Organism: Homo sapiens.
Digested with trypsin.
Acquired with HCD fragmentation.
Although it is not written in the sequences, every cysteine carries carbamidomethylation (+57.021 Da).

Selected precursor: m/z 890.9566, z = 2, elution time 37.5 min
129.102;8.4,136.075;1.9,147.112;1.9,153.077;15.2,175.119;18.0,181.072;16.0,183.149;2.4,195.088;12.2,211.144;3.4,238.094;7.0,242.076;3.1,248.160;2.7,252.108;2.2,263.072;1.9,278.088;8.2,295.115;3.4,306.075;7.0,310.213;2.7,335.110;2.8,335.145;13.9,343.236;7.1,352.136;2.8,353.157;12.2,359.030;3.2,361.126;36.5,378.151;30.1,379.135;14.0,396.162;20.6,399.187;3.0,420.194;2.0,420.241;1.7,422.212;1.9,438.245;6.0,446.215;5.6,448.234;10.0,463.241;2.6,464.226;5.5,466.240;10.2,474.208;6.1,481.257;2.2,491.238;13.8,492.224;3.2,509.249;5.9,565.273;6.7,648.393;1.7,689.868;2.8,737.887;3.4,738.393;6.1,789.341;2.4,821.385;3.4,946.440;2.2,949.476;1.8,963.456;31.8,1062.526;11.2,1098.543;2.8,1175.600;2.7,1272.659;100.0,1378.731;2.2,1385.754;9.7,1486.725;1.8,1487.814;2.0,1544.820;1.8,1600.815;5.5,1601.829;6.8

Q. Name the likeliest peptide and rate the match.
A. [+43.0058]-HGGTIPIVPTAEFQDR
Assignment confidence: 0.99

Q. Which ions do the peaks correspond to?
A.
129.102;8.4 unknown,136.075;1.9 unknown,147.112;1.9 unknown,153.077;15.2 a1,175.119;18.0 y1,181.072;16.0 b1,183.149;2.4 int IP-28,195.088;12.2 unknown,211.144;3.4 int IP,238.094;7.0 b2,242.076;3.1 unknown,248.160;2.7 unknown,252.108;2.2 unknown,263.072;1.9 unknown,278.088;8.2 unknown,295.115;3.4 b3,306.075;7.0 unknown,310.213;2.7 int PIV,335.110;2.8 unknown,335.145;13.9 unknown,343.236;7.1 unknown,352.136;2.8 unknown,353.157;12.2 unknown,359.030;3.2 unknown,361.126;36.5 unknown,378.151;30.1 b4-18,379.135;14.0 unknown,396.162;20.6 b4,399.187;3.0 int PTAE,420.194;2.0 unknown,420.241;1.7 unknown,422.212;1.9 unknown,438.245;6.0 unknown,446.215;5.6 unknown,448.234;10.0 unknown,463.241;2.6 unknown,464.226;5.5 unknown,466.240;10.2 unknown,474.208;6.1 unknown,481.257;2.2 unknown,491.238;13.8 b5-18,492.224;3.2 unknown,509.249;5.9 b5,565.273;6.7 y4,648.393;1.7 unknown,689.868;2.8 unknown,737.887;3.4 unknown,738.393;6.1 unknown,789.341;2.4 unknown,821.385;3.4 unknown,946.440;2.2 unknown,949.476;1.8 unknown,963.456;31.8 y8,1062.526;11.2 y9,1098.543;2.8 unknown,1175.600;2.7 y10,1272.659;100.0 y11,1378.731;2.2 unknown,1385.754;9.7 y12,1486.725;1.8 unknown,1487.814;2.0 unknown,1544.820;1.8 unknown,1600.815;5.5 unknown,1601.829;6.8 unknown

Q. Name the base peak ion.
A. The ion at m/z 1272.659 is y11, corresponding to the last 11 residues (PIVPTAEFQDR), charge 1+.